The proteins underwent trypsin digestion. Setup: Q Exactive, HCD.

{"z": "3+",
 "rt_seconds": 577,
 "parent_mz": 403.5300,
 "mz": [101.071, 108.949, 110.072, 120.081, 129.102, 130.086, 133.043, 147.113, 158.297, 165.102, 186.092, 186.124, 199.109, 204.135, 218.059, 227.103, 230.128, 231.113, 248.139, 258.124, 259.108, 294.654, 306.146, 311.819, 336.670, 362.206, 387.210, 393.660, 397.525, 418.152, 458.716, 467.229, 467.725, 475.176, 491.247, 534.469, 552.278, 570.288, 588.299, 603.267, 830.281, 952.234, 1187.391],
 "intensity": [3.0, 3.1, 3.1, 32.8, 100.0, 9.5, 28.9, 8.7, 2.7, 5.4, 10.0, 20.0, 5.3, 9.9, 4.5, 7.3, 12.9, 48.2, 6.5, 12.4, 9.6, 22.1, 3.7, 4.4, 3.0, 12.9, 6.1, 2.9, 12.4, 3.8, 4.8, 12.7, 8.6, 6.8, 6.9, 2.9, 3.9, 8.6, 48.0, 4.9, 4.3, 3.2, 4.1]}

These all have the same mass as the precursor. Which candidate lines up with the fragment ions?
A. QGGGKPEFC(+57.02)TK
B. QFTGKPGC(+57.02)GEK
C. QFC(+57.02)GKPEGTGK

C, namely QFC(+57.02)GKPEGTGK. A count of matched b and y ions gives 1 for A, 2 for B and 8 for C.

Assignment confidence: high
Annotated peaks: a1 at 101.071 | immonium F at 120.081 | y1-H2O at 129.102 | y1-NH3 at 130.086 | immonium C(cam) at 133.043 | y1 at 147.113 | y2-H2O at 186.124 | int. PE-CO at 199.109 | y2 at 204.135 | int. C(+57.02)G at 218.059 | int. PE at 227.103 | a2 at 248.139 | b2-H2O at 258.124 | b2-NH3 at 259.108 | y6(2+) at 294.654 | y9(3+) at 311.819 | y4 at 362.206 | y8(2+) at 387.210 | precursor-H2O(3+) at 397.525 | b3-H2O at 418.152 | y9-NH3(2+) at 458.716 | y9(2+) at 467.229 | b4-H2O at 475.176 | y5 at 491.247 | y6-H2O at 570.288 | y6 at 588.299 | b5-H2O at 603.267